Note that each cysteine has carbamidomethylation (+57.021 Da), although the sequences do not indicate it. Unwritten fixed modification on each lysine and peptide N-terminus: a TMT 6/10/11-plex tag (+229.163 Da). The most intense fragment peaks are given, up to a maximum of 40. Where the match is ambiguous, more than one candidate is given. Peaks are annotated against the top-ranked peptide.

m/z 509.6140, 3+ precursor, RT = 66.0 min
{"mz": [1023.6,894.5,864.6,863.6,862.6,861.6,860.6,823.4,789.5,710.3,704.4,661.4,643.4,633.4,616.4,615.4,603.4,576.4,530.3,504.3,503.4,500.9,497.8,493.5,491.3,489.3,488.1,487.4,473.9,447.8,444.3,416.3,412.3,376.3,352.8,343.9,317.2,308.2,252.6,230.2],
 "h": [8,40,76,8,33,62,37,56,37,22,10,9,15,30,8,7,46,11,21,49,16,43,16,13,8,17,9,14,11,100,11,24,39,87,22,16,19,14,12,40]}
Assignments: 376.3 (y1 +K); 504.3 (y2 +Q); 252.6 (y2(2+)); 633.4 (y3 +E); 317.2 (y3(2+)); 704.4 (y4 +A); 352.8 (y4(2+)); 710.3 (b4); 823.4 (b5 +L); 412.3 (b5(2+)); 894.5 (b6 +A); 447.8 (b6(2+)); 1023.6 (b7 +E); 576.4 (b8(2+) +Q); 487.4 (y2-17); 615.4 (y3-18); 616.4 (y3-17); 343.9 (y4-18(2+)); 530.3 (b3-17); 503.4 (b7-18(2+))
Interpretation: GMEYLAEQK
ID confidence: high
Molecular formula: C62[13C]8H113N13[15N]2O20S
Calculated mass: 1525.8216 Da
Error: -0.9 ppm
Matched intensity: 53%
Cleavages seen: 5 of 8
From protein: Macrophage-stimulating protein receptor (MST1R, Q04912)
Order not fixed by the main ion series: G1-Y4

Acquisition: Organism(s): Homo sapiens. Conditions of this sample: fraction: 2. Peptides were produced with trypsin as the protease. Note that the data were acquired on Orbitrap Fusion Lumos with CID fragmentation. Fragment masses are of low resolution, good to about 0.5 m/z.